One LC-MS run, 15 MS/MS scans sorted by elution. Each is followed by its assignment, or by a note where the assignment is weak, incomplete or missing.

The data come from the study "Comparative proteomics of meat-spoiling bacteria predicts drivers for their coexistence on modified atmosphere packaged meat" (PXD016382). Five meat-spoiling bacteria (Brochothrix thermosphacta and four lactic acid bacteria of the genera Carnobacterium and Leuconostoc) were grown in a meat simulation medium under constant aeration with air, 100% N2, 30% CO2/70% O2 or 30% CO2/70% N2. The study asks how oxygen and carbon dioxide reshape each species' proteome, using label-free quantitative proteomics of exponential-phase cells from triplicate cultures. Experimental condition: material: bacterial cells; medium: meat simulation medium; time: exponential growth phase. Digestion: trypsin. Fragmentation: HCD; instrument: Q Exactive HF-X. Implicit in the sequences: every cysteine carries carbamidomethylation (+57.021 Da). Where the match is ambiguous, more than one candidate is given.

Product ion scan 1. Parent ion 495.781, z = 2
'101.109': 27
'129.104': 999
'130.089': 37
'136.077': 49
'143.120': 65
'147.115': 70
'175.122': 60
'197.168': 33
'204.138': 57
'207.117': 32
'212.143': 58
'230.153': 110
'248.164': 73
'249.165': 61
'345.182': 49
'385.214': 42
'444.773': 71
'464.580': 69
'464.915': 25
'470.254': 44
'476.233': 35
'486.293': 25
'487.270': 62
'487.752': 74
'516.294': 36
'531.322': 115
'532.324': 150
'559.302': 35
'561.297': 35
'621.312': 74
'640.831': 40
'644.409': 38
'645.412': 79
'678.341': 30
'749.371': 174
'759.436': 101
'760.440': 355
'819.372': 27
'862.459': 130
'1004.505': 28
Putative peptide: KLQSVMER
Chance of being right: 90%
Matched intensity: 13%
Bonds covered: 4 of 7
Assignments: a1 (101.109); y1 (175.122); y5 (621.312); y6 (749.371); y7 (862.459)

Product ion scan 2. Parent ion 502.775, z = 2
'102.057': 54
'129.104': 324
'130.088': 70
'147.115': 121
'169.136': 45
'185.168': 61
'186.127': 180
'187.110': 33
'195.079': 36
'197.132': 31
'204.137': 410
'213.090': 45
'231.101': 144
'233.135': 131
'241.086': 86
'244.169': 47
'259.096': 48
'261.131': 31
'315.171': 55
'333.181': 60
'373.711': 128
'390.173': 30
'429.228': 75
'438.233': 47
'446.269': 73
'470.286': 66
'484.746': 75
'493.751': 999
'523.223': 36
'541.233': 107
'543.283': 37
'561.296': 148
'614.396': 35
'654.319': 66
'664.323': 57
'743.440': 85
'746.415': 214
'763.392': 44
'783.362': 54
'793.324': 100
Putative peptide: QIVSEDVSK
Chance of being right: 90%
Matched intensity: 8%
Bonds covered: 3 of 8
Assignments: y1-NH3 (130.088); y1 (147.115); b6-H2O (654.319); y6 (664.323); y7 (763.392)

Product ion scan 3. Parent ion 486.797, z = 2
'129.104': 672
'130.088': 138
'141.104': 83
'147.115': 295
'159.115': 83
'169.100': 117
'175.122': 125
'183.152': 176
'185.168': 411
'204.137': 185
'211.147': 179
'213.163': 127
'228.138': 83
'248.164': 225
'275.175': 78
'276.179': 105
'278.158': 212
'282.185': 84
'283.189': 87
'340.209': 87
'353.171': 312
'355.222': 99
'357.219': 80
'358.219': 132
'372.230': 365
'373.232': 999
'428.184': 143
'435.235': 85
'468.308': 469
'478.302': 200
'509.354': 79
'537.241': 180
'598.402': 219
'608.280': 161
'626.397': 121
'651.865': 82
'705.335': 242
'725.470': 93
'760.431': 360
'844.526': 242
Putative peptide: LVSAVEQVK
Chance of being right: 85%
Matched intensity: 18%
Bonds covered: 2 of 8
Assignments: y1-NH3 (130.088); y1 (147.115); a2 (185.168); b2 (213.163); b3-H2O (282.185); y3-NH3 (357.219); y7 (760.431)

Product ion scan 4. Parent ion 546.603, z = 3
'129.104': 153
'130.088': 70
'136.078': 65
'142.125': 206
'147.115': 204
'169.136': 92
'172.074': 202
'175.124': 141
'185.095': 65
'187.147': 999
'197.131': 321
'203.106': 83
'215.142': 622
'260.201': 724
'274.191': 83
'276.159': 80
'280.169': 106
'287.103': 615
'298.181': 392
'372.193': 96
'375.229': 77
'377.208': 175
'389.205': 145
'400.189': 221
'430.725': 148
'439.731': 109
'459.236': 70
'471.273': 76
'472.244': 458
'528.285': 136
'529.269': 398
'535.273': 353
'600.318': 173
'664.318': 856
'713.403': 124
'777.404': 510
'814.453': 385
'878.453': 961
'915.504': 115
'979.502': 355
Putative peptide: KMLNLDEDETSSQK
Chance of being right: 60%
Assignments: y1-NH3 (130.088); y1 (147.115)

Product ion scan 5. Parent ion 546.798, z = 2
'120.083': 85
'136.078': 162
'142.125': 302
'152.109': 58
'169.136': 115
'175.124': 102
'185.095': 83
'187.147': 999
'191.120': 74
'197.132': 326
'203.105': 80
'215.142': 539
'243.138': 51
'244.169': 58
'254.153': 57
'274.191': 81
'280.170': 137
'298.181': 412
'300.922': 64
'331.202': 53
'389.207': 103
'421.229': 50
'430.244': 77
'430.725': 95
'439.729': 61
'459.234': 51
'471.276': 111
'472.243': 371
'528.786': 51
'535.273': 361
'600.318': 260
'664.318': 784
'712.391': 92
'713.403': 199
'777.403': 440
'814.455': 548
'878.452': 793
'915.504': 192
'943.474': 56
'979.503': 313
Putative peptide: ITTLENM(ox)VR
Chance of being right: 99%
Matched intensity: 79%
Bonds covered: 8 of 8
Protein: Transcription elongation factor GreA (greA, A0A1D2L036)
Assignments: y1 (175.124); internal TT-H2O (185.095); a2 (187.147); b2-H2O (197.132); internal TT (203.105); b2 (215.142); internal LE (243.138); y2 (274.191); b3-H2O (298.181); y6^2+ (389.207); y3 (421.229); y7-H2O^2+ (430.725); y7^2+ (439.729); y4-CH4SO (471.276); y4 (535.273); y5-CH4SO (600.318); y5 (664.318); y6-CH4SO (713.403); y6 (777.403); y7-CH4SO (814.455); y7 (878.452); y8-CH4SO (915.504); y8 (979.503)

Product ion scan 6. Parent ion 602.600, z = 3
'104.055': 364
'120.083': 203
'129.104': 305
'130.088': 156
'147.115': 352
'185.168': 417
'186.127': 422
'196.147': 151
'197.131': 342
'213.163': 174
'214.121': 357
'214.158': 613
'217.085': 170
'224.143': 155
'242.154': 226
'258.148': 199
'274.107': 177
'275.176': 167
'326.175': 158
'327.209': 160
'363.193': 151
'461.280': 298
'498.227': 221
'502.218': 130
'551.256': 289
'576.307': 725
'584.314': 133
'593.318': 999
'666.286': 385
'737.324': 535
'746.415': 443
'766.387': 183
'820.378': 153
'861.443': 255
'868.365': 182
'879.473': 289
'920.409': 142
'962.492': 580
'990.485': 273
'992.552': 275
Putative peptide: ESFEKDTTMADGMSEK
Chance of being right: 90%
Matched intensity: 29%
Bonds covered: 7 of 15
Protein: ABC transporter permease (BTBSAS_50134, A0A1D2LMK8)
Assignments: imm M (104.055); imm F (120.083); y1-H2O (129.104); y1-NH3 (130.088); y1 (147.115); b2 (217.085); y2-H2O (258.148); y3 (363.193); y5 (551.256); y6 (666.286); y7 (737.324); y8 (868.365); b8-H2O (920.409)
Probably co-isolated: NVIIM(ox)SSQVAK, 2+, precursor 603.34. Ions: b2 (214.121); b3 (327.209); y7 (766.387); y8 (879.473); y9 (992.552)

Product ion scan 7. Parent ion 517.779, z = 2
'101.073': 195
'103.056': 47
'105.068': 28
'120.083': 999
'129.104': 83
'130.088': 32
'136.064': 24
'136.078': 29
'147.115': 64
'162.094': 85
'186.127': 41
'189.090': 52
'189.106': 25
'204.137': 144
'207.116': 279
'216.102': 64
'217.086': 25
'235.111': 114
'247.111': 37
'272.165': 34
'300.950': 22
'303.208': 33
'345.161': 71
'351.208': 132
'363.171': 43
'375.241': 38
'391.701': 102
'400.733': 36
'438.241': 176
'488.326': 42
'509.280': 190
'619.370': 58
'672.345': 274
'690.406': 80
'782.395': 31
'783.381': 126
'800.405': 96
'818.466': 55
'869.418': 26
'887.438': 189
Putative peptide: SEQAMILSR
Chance of being right: 90%
Matched intensity: 14%
Bonds covered: 5 of 8
Protein: Na+/H+ antiporter (nhaK, A0A1D2LCE9)
Assignments: imm Q (101.073); a2 (189.090); b2 (217.086); y3 (375.241); y7-H2O^2+ (400.733); y4 (488.326); y5 (619.370); y6 (690.406); y7 (818.466)
Probably co-isolated: FSQYASFGK, 2+, precursor 517.76. Ions: y1 (147.115); y2 (204.137); b2 (235.111); y3 (351.208); b3 (363.171); y4 (438.241); y5 (509.280); y6 (672.345); y7 (800.405); y8 (887.438)

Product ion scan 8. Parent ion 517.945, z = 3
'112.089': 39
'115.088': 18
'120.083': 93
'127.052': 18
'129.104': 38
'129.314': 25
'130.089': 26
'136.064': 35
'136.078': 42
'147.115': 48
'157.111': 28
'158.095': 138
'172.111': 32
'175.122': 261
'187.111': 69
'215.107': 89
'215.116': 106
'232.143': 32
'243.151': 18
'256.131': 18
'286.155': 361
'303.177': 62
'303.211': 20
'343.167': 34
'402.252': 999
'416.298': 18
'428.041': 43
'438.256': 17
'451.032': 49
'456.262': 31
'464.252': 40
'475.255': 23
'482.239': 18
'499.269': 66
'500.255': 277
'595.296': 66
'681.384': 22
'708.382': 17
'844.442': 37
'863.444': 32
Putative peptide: QRIPEGYIMTSTR
Chance of being right: 90%
Matched intensity: 21%
Bonds covered: 6 of 12
Assignments: imm R-NH3 (112.089); imm Y (136.078); y1-H2O (157.111); y1-NH3 (158.095); y1 (175.122); y4 (464.252); y12^3+ (475.255); y5 (595.296); b6 (681.384); y6 (708.382); b7 (844.442)

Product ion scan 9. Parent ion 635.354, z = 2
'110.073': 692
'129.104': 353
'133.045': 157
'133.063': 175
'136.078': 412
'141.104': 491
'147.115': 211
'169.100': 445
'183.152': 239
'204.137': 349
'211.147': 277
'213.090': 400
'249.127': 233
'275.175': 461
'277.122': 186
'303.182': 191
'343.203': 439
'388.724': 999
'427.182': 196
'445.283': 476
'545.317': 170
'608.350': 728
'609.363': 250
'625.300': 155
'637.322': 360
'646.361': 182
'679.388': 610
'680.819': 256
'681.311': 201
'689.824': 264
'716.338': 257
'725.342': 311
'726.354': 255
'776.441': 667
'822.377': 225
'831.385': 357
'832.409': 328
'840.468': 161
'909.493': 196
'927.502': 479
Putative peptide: RAEIEAGLSPLN
Chance of being right: 90%
Matched intensity: 11%
Bonds covered: 3 of 11
Assignments: y1 (133.063); y3 (343.203); b8 (840.468); b9-H2O (909.493); b9 (927.502)

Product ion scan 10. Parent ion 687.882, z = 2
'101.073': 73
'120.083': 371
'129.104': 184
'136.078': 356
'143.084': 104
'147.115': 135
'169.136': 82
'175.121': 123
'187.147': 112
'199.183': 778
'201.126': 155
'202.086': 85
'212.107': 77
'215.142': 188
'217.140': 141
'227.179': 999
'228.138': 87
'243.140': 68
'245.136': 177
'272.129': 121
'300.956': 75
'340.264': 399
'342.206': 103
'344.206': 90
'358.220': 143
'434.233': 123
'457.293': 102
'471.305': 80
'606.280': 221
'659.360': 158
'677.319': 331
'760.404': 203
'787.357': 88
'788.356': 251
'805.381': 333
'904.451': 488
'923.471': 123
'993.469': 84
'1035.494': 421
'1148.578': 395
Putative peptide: ILLMVQAGDATDK
Chance of being right: 99%
Matched intensity: 69%
Bonds covered: 8 of 12
Protein: 6-phosphogluconate dehydrogenase, decarboxylating (gndA, A0A1D2LDY5)
Assignments: imm Q (101.073); y1-H2O (129.104); y1 (147.115); a2 (199.183); internal LM-CO (217.140); b2 (227.179); internal VQ (228.138); internal LM (245.136); b3 (340.264); internal LMV (344.206); internal LLM (358.220); y4 (434.233); internal LLMV (457.293); b4 (471.305); y6 (606.280); y7 (677.319); y8-NH3 (788.356); y8 (805.381); y9 (904.451); y10 (1035.494); y11 (1148.578)

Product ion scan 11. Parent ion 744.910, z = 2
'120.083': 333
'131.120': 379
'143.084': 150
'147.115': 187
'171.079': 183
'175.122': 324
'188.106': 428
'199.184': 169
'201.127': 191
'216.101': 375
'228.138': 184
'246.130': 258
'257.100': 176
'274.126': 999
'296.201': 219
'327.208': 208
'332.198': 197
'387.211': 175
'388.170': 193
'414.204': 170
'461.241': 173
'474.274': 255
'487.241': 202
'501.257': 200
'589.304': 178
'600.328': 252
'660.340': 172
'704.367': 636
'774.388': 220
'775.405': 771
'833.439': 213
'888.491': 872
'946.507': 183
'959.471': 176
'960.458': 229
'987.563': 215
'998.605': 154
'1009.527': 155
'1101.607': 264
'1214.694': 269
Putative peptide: LCLNVLAGSVENAK as its M+1 isotope
Chance of being right: 90%
Matched intensity: 59%
Bonds covered: 9 of 13
Assignments: y1 (147.115); y2-NH3 (201.127); internal LN (228.138); a2 (246.130); b2 (274.126); internal LNV (327.208); y3 (332.198); b3 (387.211); internal CLN (388.170); internal VENA (414.204); y4 (461.241); internal CLNV (487.241); b4 (501.257); b5 (600.328); y7 (704.367); y8 (775.405); y9 (888.491); y10 (987.563); y11 (1101.607); y12 (1214.694)
Probably co-isolated: NTFGSYLHGALLANNADLADR, 3+, precursor 745.05. Ions: y1 (175.122); b2 (216.101); y4 (474.274); y5 (589.304); y6 (660.340); y7 (774.388); y9 (959.471)

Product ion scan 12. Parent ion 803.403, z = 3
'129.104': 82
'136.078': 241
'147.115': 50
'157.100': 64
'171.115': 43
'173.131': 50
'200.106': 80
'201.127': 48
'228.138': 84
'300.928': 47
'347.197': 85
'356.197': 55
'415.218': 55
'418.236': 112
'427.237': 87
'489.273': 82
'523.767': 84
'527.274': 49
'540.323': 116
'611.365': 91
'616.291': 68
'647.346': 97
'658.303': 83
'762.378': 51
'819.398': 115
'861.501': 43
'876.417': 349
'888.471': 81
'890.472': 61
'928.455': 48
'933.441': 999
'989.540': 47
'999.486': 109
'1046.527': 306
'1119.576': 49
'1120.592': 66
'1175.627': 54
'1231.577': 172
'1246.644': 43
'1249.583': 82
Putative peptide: GVAQALADSDAYSIIGGGDSAAAAEK
Chance of being right: 99%
Matched intensity: 84%
Bonds covered: 20 of 25
Protein: Phosphoglycerate kinase (pgk, A0A1D2KJJ8)
Assignments: a2 (129.104); imm Y (136.078); y1 (147.115); b2 (157.100); internal VA (171.115); internal SI-CO (173.131); internal AQ (200.106); internal SI (201.127); b3 (228.138); y3 (347.197); b4 (356.197); y4 (418.236); b5 (427.237); y5 (489.273); y12^2+ (523.767); b6 (540.323); b7 (611.365); y7 (647.346); y8 (762.378); y9 (819.398); y10 (876.417); b10 (928.455); y11 (933.441); b11 (999.486); y12 (1046.527); b13-H2O (1231.577); y14 (1246.644); b13 (1249.583)

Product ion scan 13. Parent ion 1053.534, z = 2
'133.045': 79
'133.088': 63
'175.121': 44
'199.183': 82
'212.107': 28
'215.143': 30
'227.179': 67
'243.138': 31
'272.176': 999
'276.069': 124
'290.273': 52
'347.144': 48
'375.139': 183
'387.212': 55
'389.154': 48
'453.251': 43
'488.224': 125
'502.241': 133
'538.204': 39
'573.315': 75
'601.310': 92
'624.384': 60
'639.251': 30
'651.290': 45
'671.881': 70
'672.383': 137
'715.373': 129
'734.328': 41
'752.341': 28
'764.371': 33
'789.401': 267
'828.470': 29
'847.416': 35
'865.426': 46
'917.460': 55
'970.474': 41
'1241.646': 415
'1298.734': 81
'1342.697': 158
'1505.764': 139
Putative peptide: LICDVYTPNLQPFTGDPR
Chance of being right: 99%
Matched intensity: 79%
Bonds covered: 10 of 17
Protein: Glutamine synthetase (glnA, A0A1D2LWE1)
Assignments: imm C(cam) (133.045); y1 (175.121); a2 (199.183); internal PN (212.107); b2 (227.179); y2 (272.176); internal CD (276.069); internal CDV (375.139); b3 (387.212); internal ICD (389.154); internal PNLQ (453.251); internal ICDV (488.224); b4 (502.241); internal CDVY (538.204); a5 (573.315); b5 (601.310); b6 (764.371); y7 (789.401); b7-H2O (847.416); b7 (865.426); y8 (917.460); y11 (1241.646); y12 (1342.697); y13 (1505.764)

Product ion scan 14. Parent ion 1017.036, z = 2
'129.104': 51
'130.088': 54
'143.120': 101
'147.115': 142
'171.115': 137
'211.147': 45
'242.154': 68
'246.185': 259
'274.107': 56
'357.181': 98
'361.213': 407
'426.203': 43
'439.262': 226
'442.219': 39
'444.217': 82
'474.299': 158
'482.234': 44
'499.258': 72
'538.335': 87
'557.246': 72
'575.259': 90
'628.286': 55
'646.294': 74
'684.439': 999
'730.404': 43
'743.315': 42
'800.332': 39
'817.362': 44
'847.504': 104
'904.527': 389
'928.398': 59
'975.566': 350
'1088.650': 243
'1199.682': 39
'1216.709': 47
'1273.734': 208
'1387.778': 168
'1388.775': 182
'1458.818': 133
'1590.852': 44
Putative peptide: GLADSMANGQLAGYPLIDVK
Chance of being right: 99%
Matched intensity: 96%
Bonds covered: 17 of 19
Protein: Elongation factor G (fusA, A0A1D2JVD7)
Assignments: y1-H2O (129.104); y1-NH3 (130.088); a2 (143.120); y1 (147.115); b2 (171.115); internal PL (211.147); b3 (242.154); y2 (246.185); internal ADS (274.107); b4 (357.181); y3 (361.213); b5-H2O (426.203); internal PLID (439.262); b5 (444.217); y4 (474.299); internal PLIDV (538.335); b6-H2O (557.246); b6 (575.259); b7-H2O (628.286); b7 (646.294); y6 (684.439); b8-NH3 (743.315); b9-NH3 (800.332); b9 (817.362); y7 (847.504); y8 (904.527); b10-NH3 (928.398); y9 (975.566); y10 (1088.650); y11-NH3 (1199.682); y11 (1216.709); y12 (1273.734); y13 (1387.778); y13 13C (1388.775); y14 (1458.818)

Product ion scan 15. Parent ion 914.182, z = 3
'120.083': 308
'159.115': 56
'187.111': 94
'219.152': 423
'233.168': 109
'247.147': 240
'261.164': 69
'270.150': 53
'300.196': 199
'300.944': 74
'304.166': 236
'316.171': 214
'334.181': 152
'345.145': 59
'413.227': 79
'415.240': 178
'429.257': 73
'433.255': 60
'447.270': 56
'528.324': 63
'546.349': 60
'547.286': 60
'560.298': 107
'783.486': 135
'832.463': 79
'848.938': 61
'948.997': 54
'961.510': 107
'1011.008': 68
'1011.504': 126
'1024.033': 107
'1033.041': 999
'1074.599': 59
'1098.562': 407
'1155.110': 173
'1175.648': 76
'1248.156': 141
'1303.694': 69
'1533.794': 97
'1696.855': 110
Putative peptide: AINILGYTEPTSVQEEVIPQLLQGK
Chance of being right: 60%
Assignments: y2-NH3 (187.111); y7 (783.486)